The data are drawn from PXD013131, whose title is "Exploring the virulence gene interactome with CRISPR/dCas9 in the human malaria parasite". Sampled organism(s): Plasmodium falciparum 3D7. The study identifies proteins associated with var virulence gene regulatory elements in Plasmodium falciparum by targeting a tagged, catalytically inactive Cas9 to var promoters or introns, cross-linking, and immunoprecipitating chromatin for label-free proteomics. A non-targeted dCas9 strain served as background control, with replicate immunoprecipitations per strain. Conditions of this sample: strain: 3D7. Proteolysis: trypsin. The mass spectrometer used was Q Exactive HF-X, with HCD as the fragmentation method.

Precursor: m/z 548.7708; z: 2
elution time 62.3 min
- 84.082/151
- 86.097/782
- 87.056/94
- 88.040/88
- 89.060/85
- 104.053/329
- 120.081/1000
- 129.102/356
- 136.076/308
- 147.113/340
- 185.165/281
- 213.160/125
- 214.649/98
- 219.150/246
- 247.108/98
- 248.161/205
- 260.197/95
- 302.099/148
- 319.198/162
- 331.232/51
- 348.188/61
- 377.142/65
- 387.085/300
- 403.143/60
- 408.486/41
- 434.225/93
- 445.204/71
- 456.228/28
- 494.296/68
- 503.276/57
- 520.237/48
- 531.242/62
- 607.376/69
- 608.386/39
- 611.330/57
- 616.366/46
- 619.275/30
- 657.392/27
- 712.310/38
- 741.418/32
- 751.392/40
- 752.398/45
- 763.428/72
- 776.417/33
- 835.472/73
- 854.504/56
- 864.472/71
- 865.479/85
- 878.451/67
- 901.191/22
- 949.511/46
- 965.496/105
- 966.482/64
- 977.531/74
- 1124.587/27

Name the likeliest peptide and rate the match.
MSDFLNELK (confidence 0.99)

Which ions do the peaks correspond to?
immonium K-17 84.082
immonium L/I 86.097
immonium N 87.056
immonium D 88.040
immonium M 104.053
immonium F 120.081
y1-18 129.102
y1 147.113
y2 260.197
y4 503.276
y5 616.366
y6 763.428
y7 878.451
y8 965.496

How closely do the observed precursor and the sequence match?
The calculated m/z equals 548.7708; accordingly, the error equals 0.0 ppm.

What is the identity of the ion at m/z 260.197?
Ion: y2. m/z: 260.197. Corresponds to the last 2 residues (LK), charge 1+.

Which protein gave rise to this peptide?
Uncharacterized protein (PF3D7_1319400, A0A5K1K826), residues 534 to 542.

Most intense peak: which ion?
It is immonium F at m/z 120.081: the immonium ion of phenylalanine.